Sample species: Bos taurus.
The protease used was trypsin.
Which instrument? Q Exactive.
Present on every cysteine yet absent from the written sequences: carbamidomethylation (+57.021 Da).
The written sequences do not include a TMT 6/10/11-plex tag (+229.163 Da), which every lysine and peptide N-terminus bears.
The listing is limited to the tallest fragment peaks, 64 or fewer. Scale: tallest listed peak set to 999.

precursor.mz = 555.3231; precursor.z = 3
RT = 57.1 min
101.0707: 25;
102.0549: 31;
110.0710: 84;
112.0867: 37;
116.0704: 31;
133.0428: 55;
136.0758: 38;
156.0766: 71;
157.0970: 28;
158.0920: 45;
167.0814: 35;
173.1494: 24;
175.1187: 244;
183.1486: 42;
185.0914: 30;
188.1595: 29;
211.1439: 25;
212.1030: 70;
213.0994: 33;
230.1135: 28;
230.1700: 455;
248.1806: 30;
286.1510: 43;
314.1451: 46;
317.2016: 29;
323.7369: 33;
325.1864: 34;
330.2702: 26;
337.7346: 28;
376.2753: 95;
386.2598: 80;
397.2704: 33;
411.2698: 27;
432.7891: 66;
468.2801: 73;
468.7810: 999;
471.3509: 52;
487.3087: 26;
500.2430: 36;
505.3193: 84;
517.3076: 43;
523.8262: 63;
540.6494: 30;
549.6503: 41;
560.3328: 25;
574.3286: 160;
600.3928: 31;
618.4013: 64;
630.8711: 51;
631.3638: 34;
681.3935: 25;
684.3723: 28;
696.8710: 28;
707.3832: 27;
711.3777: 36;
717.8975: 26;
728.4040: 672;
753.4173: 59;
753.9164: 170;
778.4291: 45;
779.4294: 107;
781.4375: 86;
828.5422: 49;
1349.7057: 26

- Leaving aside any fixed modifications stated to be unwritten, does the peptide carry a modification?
  No, none to report.

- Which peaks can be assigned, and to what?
  175.1187,y1 +R
517.3076,y4 +LTQ
728.4040,y6 +PN
317.2016,b1 +S
337.7346,b2(2+) +K
411.2698,b3(2+) +F
468.7810,b4(2+) +D
574.3286,b6(2+) +PN
630.8711,b7(2+) +L
681.3935,b8(2+) +T
158.0920,y1-17
286.1510,y2-17
711.3777,y6-17
549.6503,p-17(3+)
212.1030,internal PN
230.1135,internal TQ
325.1864,internal PNL
101.0707,Imm-Q
112.0867,Imm-R-17
230.1700,intact tag

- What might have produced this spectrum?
  #1 SKFDPNLTQR (99%)

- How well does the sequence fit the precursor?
  Using the theoretical m/z of 555.3226, one obtains an error of +0.9 ppm.

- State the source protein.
  Alpha-2-antiplasmin (SERPINF2, P28800), residues 244 to 253.